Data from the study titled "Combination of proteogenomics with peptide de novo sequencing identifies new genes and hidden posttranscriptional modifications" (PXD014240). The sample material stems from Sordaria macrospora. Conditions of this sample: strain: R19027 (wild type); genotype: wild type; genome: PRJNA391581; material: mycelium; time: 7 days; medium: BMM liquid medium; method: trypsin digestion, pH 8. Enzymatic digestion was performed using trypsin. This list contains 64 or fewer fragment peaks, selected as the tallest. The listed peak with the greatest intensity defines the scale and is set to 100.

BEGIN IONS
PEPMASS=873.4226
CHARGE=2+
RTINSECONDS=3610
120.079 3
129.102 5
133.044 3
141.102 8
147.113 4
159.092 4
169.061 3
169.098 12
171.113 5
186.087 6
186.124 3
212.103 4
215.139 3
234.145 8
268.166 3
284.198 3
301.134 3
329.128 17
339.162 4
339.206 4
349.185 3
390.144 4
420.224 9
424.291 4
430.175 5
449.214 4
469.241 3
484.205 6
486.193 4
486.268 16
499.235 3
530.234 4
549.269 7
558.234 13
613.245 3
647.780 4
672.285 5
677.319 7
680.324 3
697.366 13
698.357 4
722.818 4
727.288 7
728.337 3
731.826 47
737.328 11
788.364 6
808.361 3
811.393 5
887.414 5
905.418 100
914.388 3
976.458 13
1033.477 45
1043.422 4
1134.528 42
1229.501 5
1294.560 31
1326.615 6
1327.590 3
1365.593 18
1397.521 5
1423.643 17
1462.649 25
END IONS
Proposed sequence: IGLPAC[Carbamidomethyl]TGAPAGMEWSK (almost certain, 99%)
Elemental formula: C76H120N20O23S2
Calculated mass: 1744.8277 Da
Precursor mass error: +1.7 ppm
Share of listed intensity explained: 75%
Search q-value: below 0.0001
Source protein: Asl1-like glycosyl hydrolase catalytic domain-containing protein (SMACR_07269, A0A8S8ZTB0)
Position in protein: 148-164
Species: Sordaria macrospora
What each peak is: 147.113 (y1), 234.145 (y2), 420.224 (y3), 549.269 (y4), 737.328 (y6), 808.361 (y7), 905.418 (y8), 976.458 (y9), 1033.477 (y10), 1134.528 (y11), 1294.560 (y12), 647.780 (y12^2+), 1365.593 (y13), 1462.649 (y14), 731.826 (y14^2+), 788.364 (y15^2+), 171.113 (b2), 284.198 (b3), 1326.615 (b14), 129.102 (y1-H2O), 887.414 (y8-H2O), 722.818 (y14-H2O^2+), 141.102 (internal PA-CO), 169.098 (internal PA), 268.166 (internal GLP), 329.128 (internal PAC[Carbamidomethyl]), 390.144 (internal AC[Carbamidomethyl]TG), 430.175 (internal PAC[Carbamidomethyl]T), 558.234 (internal PAC[Carbamidomethyl]TGA), 672.285 (internal PAGMEW), 133.044 (imm(C(cam))), 159.092 (imm(W))